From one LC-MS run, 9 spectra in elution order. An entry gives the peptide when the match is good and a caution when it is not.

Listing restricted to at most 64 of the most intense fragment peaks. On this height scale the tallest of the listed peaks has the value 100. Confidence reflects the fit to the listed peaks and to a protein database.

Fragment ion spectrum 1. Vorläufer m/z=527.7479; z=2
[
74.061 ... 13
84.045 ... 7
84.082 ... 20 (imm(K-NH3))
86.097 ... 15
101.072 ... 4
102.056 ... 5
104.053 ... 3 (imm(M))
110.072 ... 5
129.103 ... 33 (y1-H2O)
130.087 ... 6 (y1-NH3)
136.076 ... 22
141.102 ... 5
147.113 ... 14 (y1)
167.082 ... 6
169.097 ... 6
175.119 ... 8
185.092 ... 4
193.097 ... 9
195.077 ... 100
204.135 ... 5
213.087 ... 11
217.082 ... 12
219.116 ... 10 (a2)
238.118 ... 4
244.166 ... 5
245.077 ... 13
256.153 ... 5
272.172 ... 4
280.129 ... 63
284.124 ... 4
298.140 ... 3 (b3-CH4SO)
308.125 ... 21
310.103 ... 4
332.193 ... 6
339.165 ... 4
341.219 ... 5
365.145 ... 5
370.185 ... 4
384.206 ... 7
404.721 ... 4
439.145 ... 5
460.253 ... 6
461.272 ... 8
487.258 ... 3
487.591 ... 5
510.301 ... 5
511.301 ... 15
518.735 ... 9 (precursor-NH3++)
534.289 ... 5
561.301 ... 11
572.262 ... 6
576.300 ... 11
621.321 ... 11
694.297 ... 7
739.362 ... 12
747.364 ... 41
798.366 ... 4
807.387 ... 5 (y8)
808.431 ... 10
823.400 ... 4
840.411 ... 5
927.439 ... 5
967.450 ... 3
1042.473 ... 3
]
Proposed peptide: M[+15.9949]VDVSASNSK selected as M+1
Conf.: outside chance
Also possible: -

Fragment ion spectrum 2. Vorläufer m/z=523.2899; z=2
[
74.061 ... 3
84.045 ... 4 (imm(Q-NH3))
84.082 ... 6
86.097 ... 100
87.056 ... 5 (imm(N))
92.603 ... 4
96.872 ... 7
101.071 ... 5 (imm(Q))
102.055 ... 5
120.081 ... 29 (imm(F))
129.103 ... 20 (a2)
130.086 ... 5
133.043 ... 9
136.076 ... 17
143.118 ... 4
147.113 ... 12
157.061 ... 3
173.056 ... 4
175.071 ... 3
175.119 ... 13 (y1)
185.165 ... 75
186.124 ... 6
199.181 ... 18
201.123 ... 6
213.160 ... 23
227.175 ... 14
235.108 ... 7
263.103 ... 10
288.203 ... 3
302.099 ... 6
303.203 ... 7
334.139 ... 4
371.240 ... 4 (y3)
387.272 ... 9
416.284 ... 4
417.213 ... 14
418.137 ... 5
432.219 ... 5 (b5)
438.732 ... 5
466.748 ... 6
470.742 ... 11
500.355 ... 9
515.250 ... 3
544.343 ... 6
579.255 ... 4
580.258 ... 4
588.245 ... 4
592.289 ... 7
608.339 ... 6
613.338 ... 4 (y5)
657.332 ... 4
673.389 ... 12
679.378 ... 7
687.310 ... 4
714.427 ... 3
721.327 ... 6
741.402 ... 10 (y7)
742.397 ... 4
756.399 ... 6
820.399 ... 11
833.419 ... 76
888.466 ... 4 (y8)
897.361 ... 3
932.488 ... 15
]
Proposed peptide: GVFGANQPVR selected as M+1
Conf.: uncertain
Also possible: -

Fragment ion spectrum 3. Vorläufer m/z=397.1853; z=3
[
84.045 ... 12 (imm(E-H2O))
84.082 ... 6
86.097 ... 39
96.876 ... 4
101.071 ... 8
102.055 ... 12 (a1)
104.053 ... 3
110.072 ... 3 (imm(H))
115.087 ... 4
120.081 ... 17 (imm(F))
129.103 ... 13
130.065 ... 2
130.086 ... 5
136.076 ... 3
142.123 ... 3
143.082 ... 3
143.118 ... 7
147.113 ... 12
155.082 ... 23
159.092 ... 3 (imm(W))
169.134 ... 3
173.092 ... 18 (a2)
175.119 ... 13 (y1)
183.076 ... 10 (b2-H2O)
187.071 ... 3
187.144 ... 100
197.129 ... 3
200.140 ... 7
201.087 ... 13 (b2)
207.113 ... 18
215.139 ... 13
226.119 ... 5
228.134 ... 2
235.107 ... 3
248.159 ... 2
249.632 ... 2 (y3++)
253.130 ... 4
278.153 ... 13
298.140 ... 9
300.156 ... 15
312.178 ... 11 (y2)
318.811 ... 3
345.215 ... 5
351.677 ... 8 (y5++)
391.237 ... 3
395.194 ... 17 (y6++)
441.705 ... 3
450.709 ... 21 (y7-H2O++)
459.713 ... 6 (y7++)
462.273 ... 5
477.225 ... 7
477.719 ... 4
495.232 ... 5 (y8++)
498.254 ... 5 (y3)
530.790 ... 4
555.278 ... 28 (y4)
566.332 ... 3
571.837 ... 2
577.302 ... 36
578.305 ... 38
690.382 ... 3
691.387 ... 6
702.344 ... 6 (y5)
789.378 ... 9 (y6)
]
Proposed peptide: EAAESFGWHR
Conf.: secure
Also possible: -

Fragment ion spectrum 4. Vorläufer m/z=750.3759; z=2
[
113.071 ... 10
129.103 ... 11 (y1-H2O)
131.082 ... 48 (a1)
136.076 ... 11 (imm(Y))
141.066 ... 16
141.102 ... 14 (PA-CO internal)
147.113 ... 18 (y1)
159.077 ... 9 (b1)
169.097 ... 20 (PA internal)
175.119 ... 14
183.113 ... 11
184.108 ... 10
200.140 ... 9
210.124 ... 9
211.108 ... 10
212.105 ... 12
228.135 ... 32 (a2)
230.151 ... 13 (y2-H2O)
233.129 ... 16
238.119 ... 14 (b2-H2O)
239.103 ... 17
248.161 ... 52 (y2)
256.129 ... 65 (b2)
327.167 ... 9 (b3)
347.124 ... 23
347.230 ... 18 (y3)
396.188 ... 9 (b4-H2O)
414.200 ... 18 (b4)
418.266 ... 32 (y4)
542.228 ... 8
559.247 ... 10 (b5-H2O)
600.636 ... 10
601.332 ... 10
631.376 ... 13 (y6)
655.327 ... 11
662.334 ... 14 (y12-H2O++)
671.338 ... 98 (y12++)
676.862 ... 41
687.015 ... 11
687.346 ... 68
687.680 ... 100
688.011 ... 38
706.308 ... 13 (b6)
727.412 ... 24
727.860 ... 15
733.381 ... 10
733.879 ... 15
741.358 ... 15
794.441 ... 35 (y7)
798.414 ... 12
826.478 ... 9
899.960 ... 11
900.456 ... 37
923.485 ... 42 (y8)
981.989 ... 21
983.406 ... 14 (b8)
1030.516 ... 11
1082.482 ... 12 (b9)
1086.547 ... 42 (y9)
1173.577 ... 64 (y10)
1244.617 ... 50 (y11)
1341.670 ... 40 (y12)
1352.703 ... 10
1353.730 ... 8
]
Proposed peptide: [+57.0215]-TPASYEYNVAVTK
Conf.: favoured
Also possible: -

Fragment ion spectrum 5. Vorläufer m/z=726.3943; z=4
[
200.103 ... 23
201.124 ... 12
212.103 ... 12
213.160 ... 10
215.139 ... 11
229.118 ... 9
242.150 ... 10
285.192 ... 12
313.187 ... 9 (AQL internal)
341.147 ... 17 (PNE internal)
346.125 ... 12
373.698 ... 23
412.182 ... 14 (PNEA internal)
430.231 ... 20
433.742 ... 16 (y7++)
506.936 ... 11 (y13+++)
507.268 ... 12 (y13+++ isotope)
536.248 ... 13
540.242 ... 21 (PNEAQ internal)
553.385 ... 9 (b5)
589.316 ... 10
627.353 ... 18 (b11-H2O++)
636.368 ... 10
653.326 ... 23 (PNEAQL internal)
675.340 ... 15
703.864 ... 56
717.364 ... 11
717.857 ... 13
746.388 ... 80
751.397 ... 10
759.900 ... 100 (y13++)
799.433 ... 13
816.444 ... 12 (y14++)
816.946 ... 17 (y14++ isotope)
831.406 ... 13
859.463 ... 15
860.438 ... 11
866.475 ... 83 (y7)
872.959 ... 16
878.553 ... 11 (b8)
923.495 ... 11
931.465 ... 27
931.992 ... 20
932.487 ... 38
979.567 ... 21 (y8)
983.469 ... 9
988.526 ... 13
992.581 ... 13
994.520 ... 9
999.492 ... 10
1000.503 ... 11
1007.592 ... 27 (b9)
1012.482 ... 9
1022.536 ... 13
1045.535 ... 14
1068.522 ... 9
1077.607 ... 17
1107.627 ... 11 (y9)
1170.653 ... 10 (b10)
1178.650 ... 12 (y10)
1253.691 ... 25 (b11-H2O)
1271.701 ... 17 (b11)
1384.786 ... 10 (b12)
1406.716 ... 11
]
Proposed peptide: GLLLRPVEEYTIPNEAQLPELSH[+57.0215]VK
Conf.: outside chance
Also possible: GLLLRPVEEYTIPNEAQLPE[+57.0215]LSHVK (outside chance)
These differ only in where the modification sits.

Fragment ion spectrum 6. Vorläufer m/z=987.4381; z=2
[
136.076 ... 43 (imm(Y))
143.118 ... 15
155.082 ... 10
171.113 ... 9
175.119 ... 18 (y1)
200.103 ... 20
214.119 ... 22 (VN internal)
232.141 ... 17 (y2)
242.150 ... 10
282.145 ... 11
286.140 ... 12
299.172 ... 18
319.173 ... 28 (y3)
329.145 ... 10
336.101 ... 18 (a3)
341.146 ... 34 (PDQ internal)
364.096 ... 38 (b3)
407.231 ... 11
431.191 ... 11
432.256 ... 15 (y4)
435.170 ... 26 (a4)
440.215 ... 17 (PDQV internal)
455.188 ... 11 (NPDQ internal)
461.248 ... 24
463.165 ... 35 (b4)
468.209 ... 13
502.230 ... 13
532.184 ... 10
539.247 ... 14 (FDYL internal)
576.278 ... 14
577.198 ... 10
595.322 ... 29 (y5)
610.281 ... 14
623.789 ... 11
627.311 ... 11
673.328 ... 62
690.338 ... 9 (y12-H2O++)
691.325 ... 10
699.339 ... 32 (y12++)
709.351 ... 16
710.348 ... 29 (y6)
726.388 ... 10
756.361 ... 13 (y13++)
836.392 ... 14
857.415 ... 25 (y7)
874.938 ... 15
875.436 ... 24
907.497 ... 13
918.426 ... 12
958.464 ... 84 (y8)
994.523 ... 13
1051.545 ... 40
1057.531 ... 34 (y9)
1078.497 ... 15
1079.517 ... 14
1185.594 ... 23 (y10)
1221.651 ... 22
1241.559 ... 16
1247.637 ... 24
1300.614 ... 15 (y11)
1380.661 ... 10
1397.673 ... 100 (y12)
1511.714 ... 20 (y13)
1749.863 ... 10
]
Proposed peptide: C[+39.9949]GYVNPDQVTFDYLSGR
Conf.: favoured
Also possible: -

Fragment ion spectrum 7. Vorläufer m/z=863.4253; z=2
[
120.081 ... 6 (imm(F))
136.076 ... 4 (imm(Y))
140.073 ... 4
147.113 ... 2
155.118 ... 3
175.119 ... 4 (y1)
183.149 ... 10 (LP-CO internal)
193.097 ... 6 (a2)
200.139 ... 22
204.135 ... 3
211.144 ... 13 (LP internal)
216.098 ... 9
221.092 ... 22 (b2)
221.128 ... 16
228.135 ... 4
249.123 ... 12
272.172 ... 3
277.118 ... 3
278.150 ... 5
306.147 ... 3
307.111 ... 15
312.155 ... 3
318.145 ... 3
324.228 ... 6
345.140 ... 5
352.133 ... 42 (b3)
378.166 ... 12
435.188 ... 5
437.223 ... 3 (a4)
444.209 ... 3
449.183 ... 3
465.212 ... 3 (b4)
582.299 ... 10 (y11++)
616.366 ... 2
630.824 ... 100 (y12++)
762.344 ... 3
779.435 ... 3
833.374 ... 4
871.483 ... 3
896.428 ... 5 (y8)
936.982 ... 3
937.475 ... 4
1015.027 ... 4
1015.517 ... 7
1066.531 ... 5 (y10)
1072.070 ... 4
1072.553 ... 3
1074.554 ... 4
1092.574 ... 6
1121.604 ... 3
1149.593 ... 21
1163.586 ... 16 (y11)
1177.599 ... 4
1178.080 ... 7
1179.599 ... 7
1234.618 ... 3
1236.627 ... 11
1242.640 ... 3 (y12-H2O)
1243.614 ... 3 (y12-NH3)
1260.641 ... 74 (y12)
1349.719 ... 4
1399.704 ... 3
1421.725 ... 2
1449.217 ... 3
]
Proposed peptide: GYMLPPGLSFVAMGER selected as M+1
Conf.: probable
Also possible: -

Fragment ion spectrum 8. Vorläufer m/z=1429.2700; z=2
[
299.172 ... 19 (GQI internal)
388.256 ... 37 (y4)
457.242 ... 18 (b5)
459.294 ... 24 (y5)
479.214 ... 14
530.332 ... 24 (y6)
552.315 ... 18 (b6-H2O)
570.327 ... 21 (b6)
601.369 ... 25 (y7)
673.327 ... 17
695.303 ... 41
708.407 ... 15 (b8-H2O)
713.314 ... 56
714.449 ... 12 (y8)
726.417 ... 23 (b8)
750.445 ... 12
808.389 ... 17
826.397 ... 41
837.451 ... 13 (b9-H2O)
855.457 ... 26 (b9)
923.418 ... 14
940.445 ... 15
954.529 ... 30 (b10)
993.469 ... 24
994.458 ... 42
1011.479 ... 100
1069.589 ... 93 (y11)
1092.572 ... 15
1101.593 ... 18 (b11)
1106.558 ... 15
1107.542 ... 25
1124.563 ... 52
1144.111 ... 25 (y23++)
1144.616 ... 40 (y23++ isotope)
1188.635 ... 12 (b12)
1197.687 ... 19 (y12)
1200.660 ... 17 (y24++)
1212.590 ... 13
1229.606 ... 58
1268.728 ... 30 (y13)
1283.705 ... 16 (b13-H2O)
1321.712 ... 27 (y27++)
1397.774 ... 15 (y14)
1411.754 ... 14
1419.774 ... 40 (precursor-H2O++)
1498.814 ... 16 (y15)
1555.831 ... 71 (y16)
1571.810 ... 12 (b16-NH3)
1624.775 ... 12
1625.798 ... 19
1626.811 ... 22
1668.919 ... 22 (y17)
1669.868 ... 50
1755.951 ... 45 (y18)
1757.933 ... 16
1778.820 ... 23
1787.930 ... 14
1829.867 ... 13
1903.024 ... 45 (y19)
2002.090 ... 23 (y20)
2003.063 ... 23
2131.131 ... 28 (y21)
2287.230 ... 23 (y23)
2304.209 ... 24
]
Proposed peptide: TLGGQIGVEVFSLGTEAKPEEIAAAGLAK selected as M+1
Conf.: secure
Also possible: -

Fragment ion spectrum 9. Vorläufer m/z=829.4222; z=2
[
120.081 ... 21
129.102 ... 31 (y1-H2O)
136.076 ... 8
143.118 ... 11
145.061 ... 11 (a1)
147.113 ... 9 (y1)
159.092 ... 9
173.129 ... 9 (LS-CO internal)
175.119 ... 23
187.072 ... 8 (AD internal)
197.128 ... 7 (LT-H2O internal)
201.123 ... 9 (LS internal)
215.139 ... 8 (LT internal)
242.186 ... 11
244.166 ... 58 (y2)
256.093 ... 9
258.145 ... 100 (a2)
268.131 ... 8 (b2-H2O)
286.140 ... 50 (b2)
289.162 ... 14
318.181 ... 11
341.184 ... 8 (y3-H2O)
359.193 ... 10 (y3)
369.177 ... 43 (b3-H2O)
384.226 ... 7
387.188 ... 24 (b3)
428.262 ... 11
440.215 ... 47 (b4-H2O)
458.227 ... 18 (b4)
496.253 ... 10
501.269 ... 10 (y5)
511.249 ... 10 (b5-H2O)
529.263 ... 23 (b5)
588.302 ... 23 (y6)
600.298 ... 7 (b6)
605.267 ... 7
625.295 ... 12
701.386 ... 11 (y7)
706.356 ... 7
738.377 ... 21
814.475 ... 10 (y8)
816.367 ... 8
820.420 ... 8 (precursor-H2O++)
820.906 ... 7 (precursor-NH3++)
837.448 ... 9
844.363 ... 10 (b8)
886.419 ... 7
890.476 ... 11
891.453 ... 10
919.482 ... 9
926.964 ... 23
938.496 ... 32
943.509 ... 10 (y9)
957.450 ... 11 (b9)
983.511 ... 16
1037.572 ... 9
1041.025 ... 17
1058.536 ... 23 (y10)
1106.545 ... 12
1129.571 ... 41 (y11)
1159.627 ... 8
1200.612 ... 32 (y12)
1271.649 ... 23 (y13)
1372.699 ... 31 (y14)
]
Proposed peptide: [+57.0215]-DLTAAADELLSAADPK
Conf.: favoured
Also possible: D[+57.0215]LTAAADELLSAADPK (outside chance)
These differ only in where the modification sits.

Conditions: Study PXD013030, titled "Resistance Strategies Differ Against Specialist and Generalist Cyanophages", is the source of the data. Recorded for this sample: organism: Synechococcus; treatment: cyanophage infection. Enzyme used for proteolysis: trypsin. Tandem mass spectra were obtained on Q Exactive by means of HCD fragmentation.